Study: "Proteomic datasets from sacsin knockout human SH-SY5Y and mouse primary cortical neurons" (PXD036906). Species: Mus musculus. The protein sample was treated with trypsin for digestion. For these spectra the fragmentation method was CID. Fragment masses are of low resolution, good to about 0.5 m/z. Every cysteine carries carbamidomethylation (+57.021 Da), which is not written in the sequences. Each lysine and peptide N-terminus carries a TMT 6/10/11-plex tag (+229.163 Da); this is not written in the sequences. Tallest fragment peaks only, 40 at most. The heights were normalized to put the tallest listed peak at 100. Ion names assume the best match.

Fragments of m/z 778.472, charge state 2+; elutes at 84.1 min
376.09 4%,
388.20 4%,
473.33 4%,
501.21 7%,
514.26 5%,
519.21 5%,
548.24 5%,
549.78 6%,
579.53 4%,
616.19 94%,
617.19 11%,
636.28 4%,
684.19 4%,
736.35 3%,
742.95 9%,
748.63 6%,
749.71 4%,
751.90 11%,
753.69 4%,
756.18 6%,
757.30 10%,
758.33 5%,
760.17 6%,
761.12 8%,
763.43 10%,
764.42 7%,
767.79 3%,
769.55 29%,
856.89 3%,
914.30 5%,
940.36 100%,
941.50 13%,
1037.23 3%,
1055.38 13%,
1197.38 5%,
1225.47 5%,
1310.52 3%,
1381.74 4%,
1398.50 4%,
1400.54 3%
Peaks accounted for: b2 = 388.20; a3 = 473.33; b3 = 501.21; b4 = 616.19; b4 isotope = 617.19; parent-H2O^2 = 769.55; b7 = 914.30; y9 = 940.36; y9 isotope = 941.50; y10 = 1055.38; b10 = 1197.38; y12 = 1225.47; b11 = 1310.52; b12 = 1381.74
Best hit: TGLN(+0.98)GLQLAVLAR
Chance of being right: 0.98
PTMs: deamidation on N4
Molecular formula: C66[13C]4H123N18[15N]O20
Calculated mass: 1554.9296 Da
Organism: Mus musculus
Stretches of unproven order: G5-Q7, L8-V10